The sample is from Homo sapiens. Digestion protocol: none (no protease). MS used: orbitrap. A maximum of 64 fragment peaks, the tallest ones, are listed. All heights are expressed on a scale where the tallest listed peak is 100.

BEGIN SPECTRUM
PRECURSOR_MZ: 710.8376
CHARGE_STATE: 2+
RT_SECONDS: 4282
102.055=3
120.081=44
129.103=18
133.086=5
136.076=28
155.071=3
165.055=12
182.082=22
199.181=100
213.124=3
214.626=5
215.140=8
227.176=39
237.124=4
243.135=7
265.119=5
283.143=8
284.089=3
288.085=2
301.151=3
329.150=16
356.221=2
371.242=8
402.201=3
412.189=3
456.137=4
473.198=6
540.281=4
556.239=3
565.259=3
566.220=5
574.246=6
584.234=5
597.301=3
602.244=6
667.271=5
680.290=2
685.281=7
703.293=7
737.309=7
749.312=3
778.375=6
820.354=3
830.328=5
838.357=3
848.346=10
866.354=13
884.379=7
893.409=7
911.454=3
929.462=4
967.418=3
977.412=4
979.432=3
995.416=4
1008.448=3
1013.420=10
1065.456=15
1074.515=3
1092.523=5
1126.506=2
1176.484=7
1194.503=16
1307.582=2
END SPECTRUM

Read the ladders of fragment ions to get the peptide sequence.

The precursor's neutral mass is 1419.661 Da, given m/z 710.8376 and charge 2+.

The y-ion series, read from the C-terminus, with a start of 19.018 (water plus a proton):
y1 182.082: +163.064 = Y
y2 329.150: +147.068 = F
y? 778.375: +449.225 = a gap of unknown composition
y? 893.409: +115.034 = D
y? 1008.448: +115.039 = D
y? 1065.456: +57.008 = G
y? 1194.503: +129.047 = E
y? 1307.582: +113.079 = L/I
Last y ion to MH+: 113.09 = L/I

The b series is read from the N-terminus and starts from a proton (1.007):
b2 227.176: +226.169 = tentatively L/I + L/I
b3 356.221: +129.045 = E
b? 929.462: +573.241 = a gap of unknown composition
b? 1092.523: +163.061 = Y
The gap from the last b ion to the whole peptide (MH+, less water) is 310.13, which corresponds to a gap consistent with F + Y

The complement of y 778.375 lies 286.16 from b 929.462: a gap of unknown composition

That gives LLEGDD(286.16 Da)YFY; these steps do not settle the rest. L is written for L/I.

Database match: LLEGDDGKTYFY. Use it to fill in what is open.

286.16: GKT, 286.164 by calculation
Total: 1419.656 Da calculated, 1419.661 Da from the precursor.

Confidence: almost certain
Identified fragments: Imm-E (102.06) | Imm-F (120.08) | Imm-Y (136.08) | y1 (182.08) | a2 (199.18) | int. LE-CO (215.14) | b2 (227.18) | int. TY-CO (237.12) | int. LE (243.14) | int. TY (265.12) | int. GDD (288.09) | int. DGK (301.15) | y2 (329.15) | b3 (356.22) | int. DGKT (402.20) | int. TYF (412.19) | int. KTYF (540.28) | y6 (778.38) | y7 (893.41) | b9-H2O (911.45) | b9 (929.46) | y8 (1008.45) | y9 (1065.46) | b10-H2O (1074.52) | b10 (1092.52) | y10-H2O (1176.48) | y10 (1194.50) | y11 (1307.58)